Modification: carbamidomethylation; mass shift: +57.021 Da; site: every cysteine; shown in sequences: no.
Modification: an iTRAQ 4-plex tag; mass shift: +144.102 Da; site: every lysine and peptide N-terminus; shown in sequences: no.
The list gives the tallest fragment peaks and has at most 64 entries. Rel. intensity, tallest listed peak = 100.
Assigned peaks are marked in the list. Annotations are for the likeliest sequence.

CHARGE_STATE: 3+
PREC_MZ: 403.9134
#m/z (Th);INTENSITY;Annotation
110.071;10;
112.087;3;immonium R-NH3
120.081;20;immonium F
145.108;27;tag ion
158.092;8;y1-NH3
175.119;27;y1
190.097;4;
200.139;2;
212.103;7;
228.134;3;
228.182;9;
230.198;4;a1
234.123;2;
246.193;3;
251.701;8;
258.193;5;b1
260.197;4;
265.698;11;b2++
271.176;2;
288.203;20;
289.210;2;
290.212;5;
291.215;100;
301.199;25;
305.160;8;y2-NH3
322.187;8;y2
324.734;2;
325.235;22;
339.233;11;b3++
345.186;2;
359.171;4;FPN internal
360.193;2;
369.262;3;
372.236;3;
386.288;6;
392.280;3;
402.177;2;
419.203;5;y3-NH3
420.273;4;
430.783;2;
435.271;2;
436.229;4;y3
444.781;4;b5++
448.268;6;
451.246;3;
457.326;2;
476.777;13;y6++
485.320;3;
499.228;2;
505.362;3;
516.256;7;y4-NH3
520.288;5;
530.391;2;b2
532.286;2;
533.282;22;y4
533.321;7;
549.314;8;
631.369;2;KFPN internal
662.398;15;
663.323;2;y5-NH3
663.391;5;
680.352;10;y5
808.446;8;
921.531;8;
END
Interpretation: IKFPNFR
ID confidence: high, 90%
Also possible: none close
Molecular formula: C53[13C]6H92N14[15N]2O11
Precursor mass error: -7.4 ppm
Matched intensity: 38%
Taxon: Mus musculus
Stretches of unproven order: none

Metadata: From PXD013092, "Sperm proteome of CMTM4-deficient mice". This sample is of Mus musculus origin. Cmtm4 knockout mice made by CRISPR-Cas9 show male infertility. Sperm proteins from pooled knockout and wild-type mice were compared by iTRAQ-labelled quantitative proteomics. Conditions of this sample: material: sperm; itraq mix: Cmtm4 knockout and wild type. Enzyme: trypsin. Instrument for these spectra: Q Exactive.